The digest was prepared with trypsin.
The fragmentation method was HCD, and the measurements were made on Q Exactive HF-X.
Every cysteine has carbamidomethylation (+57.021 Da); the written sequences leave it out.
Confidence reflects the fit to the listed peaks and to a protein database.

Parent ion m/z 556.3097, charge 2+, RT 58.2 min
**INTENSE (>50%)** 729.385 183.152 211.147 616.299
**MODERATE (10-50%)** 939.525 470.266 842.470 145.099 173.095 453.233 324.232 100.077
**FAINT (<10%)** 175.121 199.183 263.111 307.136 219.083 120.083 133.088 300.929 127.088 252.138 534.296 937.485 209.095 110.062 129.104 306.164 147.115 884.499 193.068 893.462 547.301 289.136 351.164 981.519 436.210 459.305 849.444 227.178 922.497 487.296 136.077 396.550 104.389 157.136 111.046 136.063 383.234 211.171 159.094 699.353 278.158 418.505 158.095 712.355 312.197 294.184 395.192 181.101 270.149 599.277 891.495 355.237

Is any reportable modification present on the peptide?
None.

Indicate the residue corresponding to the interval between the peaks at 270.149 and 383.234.
The spacing comes out at 113.085. That corresponds to leucine or isoleucine (L/I), residue mass 113.084.

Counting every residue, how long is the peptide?
9 residues in total.

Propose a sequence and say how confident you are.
{"ATPLLYFMR": "99%"}

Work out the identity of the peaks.
120.083: imm. F | 136.077: imm. Y | 145.099: a2+ | 158.095: y1-NH3+ | 173.095: b2+ | 175.121: y1+ | 183.152: int(PL-CO) | 199.183: int(LL-CO) | 211.147: int(PL) | 227.178: int(LL) | 252.138: b3-H2O+ | 270.149: b3+ | 289.136: y2-NH3+ | 294.184: int(TPL-H2O) | 306.164: y2+ | 312.197: int(TPL) | 324.232: int(PLL) | 355.237: a4+ | 383.234: b4+ | 436.210: y3-NH3+ | 453.233: y3+ | 470.266: y7++ | 487.296: int(PLLY) | 547.301: parent-H2O++ | 599.277: y4-NH3+ | 616.299: y4+ | 712.355: y5-NH3+ | 729.385: y5+ | 842.470: y6+ | 922.497: y7-NH3+ | 939.525: y7+

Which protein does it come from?
endopeptidase La (MX635_04660, A0AAW8R7N2, Carnobacterium divergens), residues 66 to 74; it is shared, with other genes numbering 1.